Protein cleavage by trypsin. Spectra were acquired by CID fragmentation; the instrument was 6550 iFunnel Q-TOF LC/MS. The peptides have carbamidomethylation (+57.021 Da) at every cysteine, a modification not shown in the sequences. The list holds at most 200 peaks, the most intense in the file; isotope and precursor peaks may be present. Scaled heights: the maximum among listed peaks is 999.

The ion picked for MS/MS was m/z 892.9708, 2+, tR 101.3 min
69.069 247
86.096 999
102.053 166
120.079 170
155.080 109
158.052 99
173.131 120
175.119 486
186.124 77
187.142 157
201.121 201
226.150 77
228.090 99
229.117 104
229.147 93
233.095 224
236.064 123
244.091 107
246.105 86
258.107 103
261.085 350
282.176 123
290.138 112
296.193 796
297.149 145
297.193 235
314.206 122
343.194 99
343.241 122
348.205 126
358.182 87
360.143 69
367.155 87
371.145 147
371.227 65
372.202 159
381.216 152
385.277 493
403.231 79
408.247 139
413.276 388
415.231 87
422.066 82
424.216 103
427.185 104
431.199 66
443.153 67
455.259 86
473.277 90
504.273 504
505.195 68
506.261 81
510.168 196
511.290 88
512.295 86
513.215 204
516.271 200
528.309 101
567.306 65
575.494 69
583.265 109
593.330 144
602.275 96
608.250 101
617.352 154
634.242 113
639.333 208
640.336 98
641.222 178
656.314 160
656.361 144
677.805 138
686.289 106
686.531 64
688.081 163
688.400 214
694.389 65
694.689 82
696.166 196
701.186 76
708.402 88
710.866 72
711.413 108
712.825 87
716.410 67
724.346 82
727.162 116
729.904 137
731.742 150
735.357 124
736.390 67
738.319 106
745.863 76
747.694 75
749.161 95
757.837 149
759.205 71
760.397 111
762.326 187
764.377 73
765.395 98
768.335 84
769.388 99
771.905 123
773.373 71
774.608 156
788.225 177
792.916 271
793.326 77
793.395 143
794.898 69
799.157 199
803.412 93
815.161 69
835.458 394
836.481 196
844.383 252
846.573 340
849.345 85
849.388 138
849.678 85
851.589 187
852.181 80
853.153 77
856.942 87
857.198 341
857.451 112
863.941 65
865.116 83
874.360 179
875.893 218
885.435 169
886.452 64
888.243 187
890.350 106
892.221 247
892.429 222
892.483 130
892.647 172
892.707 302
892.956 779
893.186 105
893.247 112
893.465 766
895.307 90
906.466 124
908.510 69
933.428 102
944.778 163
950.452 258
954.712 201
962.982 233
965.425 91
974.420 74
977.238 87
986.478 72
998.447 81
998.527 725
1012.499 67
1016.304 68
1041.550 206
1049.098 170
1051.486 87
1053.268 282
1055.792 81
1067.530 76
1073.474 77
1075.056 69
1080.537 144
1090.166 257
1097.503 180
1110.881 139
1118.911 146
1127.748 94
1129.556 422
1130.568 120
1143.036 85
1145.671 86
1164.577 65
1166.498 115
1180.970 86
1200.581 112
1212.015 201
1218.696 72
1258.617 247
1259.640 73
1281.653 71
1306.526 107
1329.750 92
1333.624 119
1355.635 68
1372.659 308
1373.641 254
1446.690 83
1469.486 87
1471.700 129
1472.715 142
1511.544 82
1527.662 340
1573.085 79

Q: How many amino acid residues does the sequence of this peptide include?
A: It contains 15 residues.

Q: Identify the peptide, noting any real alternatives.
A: LSLVNEMYFAITLDR
Estimated probability: 0.99

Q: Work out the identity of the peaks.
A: 86.096 = immonium L/I, 296.193 = b3-H2O, 998.527 = y8, 504.273 = y4, 385.277 = a4, 175.119 = y1, 1129.556 = y9, 835.458 = y7, 413.276 = b4, 1372.659 = y11, 792.916 = y13^2, 950.452 = b8, 1258.617 = y10, 688.400 = y6, 639.333 = b6-NH3, 513.215 = internal MYFA, 201.121 = b2, 120.079 = immonium F, 102.053 = immonium E, 617.352 = y5, 656.361 = b6, 1472.715 = y12+i, 1471.700 = y12, 314.206 = b3, 1130.568 = y9+i, 173.131 = a2, 933.428 = b8-NH3, 769.388 = b7-H2O, 640.336 = b6-NH3+i, 403.231 = y3, 1281.653 = b11, 1355.635 = y11-NH3

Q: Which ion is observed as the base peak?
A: The m/z 86.096 peak is immonium L/I, meaning the immonium ion of leucine or isoleucine.

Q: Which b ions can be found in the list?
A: b2, b3, b4, b6, b8 and b11.

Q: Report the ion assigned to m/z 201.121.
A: At m/z 201.121 the ion is b2, which denotes the first 2 residues (LS), charge 1+.

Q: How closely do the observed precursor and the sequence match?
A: Taking 892.9662 as the calculated m/z, the error equals +5.1 ppm.